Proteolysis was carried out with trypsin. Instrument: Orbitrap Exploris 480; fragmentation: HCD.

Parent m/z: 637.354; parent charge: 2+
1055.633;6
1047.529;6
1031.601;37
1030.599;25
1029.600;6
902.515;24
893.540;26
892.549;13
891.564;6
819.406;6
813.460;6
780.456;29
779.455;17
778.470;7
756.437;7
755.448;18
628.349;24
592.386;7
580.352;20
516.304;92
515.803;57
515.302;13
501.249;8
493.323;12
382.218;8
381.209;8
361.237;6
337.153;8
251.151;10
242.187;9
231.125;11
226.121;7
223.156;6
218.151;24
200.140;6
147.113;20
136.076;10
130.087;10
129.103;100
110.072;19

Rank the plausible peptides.
ENKFYVFKAK
Posterior probability: 0.99

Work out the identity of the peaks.
y1-H2O: 129.103
y1-NH3: 130.087
imm(Y): 136.076
y1: 147.113
y2-H2O: 200.140
y2: 218.151
b4-H2O: 501.249
y8 2+: 515.803
y5: 592.386
p-H2O 2+: 628.349
y6: 755.448
y7: 902.515
y8: 1030.599

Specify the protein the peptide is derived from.
Adenylyl-sulfate reductase subunit alpha (aprA, A0A6N7ITY8, Desulfofundulus thermobenzoicus), residues 185 to 194; it is shared, with other genes numbering 2.